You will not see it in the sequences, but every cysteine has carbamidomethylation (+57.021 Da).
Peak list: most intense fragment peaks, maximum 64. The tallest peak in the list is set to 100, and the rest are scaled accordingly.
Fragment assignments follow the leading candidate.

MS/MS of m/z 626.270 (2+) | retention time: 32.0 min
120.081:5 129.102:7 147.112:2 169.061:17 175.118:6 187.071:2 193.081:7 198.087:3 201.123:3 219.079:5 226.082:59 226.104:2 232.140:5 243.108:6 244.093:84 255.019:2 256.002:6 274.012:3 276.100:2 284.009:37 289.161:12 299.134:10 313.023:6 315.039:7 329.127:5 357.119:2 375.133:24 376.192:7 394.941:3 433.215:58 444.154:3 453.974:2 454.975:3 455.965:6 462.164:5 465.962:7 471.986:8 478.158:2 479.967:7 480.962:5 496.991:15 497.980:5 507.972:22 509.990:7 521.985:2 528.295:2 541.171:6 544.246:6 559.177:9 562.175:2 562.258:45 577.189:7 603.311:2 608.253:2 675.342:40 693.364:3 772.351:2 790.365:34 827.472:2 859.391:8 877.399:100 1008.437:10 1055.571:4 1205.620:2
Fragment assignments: b(2)-H2O = 169.061 | y(1) = 175.118 | b(2) = 187.071 | int. MS = 219.079 | b(3)-H2O = 226.082 | y(2) = 232.140 | b(3) = 244.093 | int. SGM = 276.100 | y(3) = 289.161 | b(4)-H2O = 357.119 | b(4) = 375.133 | y(4) = 376.192 | y(5) = 433.215 | b(5)-H2O = 444.154 | b(5) = 462.164 | y(6)-H2O = 544.246 | b(6)-H2O = 559.177 | y(6) = 562.258 | b(6) = 577.189 | y(7) = 675.342 | y(8)-H2O = 772.351 | y(8) = 790.365 | y(9)-H2O = 859.391 | y(9) = 877.399 | y(10) = 1008.437
Proposed sequence: [+42.0106]-GSGMSDLEGSGGR (prob. 0.99)
PTMs: acetylation on the N-terminus | Matched intensity: 71% | Bond coverage: 11 of 12 | Protein: Proline-rich protein 5 (PRR5, P85299) | Position in protein: 372-384 | Species: Homo sapiens | Precursor neutral mass: 1250.525 Da

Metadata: Sample from Homo sapiens. Proteolysis was carried out with trypsin. Fragment ions were generated by HCD.